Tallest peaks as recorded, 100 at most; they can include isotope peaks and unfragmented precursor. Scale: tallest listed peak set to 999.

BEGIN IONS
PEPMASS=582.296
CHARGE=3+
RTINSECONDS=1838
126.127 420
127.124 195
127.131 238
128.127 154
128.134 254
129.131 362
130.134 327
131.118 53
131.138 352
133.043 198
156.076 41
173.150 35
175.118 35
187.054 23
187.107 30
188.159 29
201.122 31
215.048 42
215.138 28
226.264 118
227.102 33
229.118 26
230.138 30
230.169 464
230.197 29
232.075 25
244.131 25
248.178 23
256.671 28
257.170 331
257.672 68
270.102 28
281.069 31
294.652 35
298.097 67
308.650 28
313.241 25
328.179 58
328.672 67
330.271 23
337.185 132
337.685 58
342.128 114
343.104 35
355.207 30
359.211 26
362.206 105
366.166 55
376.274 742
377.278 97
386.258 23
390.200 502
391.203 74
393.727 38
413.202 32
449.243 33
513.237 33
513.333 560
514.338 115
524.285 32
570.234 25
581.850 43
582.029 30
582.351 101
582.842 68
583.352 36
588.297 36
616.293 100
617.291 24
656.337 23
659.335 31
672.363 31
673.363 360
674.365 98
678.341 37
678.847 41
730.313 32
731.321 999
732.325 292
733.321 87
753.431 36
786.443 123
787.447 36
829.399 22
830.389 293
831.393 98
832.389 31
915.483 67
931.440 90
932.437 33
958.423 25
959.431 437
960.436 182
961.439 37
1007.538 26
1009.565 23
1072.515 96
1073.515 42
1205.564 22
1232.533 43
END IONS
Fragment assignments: 731.321: b4; 376.274: y1; 513.333: y2; 390.200: b1; 230.169: intact tag; 959.431: b6; 126.127: tag reporter; 129.131: tag reporter; 673.363: y3; 131.138: tag reporter; 257.170: y2²⁺; 130.134: tag reporter; 830.389: b5; 732.325: b4 iso1; 128.134: tag reporter; 127.131: tag reporter; 133.043: imm. C(cam); 127.124: tag reporter; 960.436: b6 iso1; 128.127: tag reporter; 337.185: y3²⁺; 786.443: y4; 514.338: y2 iso1; 342.128: PED internal; 362.206: a1; 616.293: b3; 674.365: y3 iso1; 831.393: b5 iso1; 377.278: y1 iso1; 1072.515: b7; 931.440: a6; 391.203: b1 iso1; 257.672: y2²⁺ iso1; 328.672: y3-NH3²⁺; 298.097: C(cam)H internal; 915.483: y5; 337.685: y3²⁺ iso1; 1073.515: b7 iso1; 678.847: y9²⁺ iso1; 393.727: y4²⁺; 961.439: b6 iso2; 678.341: y9²⁺; 787.447: y4 iso1; 588.297: a3; 932.437: a6 iso1; 227.102: PE internal; 449.243: y5-H2O²⁺; 201.122: VE-CO internal; 832.389: b5 iso2; 270.102: C(cam)H-CO internal; 229.118: VE internal; 617.291: b3 iso1; 656.337: y3-NH3
Sequences that fit:
#1 (tmt)-C(cam)PEDVELC(cam)HK(tmt) | 99%
Formula: C68[13C]8H123N17[15N]2O23S2
Monoisotopic mass: 1743.8690 Da
Intensity explained: 85%
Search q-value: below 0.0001
Protein match: Asparaginyl-tRNA synthetase (NARS2, Q96I59)
Taxon: Homo sapiens
Residues whose order the peaks leave open: P2-E3

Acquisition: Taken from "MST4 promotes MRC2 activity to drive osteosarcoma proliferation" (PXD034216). The specimen is from Homo sapiens. Sample details: strain: SaOS-2; material: osteosarcoma cells; tmt mix: MST4 overexpression and empty vector control, three replicates each. Proteins were subjected to digestion with trypsin. Precursors were fragmented using HCD; instrument: Orbitrap Fusion.